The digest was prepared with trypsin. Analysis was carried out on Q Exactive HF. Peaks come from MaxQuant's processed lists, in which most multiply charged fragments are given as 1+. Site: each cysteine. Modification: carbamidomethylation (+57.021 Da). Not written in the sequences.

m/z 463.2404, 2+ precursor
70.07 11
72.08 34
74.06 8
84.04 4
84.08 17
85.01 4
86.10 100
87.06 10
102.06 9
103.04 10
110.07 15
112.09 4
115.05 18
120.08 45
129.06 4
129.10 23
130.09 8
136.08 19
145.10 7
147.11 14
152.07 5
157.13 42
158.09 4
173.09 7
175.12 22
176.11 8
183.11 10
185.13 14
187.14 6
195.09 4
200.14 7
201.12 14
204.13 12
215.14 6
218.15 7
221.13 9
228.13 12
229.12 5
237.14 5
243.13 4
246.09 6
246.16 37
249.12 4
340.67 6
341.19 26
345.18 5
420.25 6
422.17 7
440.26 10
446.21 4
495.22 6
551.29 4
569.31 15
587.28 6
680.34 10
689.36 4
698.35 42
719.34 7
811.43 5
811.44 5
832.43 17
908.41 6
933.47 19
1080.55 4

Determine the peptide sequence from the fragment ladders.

With m/z 463.2404 and charge 2+, the precursor has a neutral mass of 924.466 Da.

y ions read from the C-terminal end; the starting point is water plus a proton (19.018):
y1 147.11: +128.09 = K
y2 204.13: +57.02 = G
y3 341.19: +137.06 = H
y4 440.26: +99.07 = V
y5 569.31: +129.05 = E
y6 698.35: +129.04 = E
y7 811.43: +113.08 = L/I
What remains between the final y ion and the whole peptide (MH+)? 114.04 = maybe N, or G + G

b ladder from the N-terminus, baseline proton = 1.007:
b(n) 115.05: +114.04 = maybe N, or G + G
b(n) 228.13: +113.08 = L/I

Putting the steps together: (114.04 Da)LEEVHGK. This is not a full sequence. Read L as L or I.

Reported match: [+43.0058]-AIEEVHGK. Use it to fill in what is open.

114.04 Da is [+43.0058]-A, whose residues add up to 114.043.
Its calculated mass is 924.466 Da, and the precursor gives 924.466.

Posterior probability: 85%
Explained peaks:
147.11 → y1
204.13 → y2
341.19 → y3
440.26 → y4
569.31 → y5
698.35 → y6
811.43 → y7
115.05 → b1
228.13 → b2
129.10 → y1-H2O
130.09 → y1-NH3
551.29 → y5-H2O
680.34 → y6-H2O
340.67 → y6-H2O(2+)
87.06 → a1
200.14 → a2
195.09 → int(HG)
215.14 → int(IE-CO)
237.14 → int(VH)
243.13 → int(IE)
495.22 → int(EEVH)
72.08 → V immonium
84.04 → E-H2O immonium
84.08 → K-NH3 immonium
86.10 → L/I immonium
102.06 → E immonium
110.07 → H immonium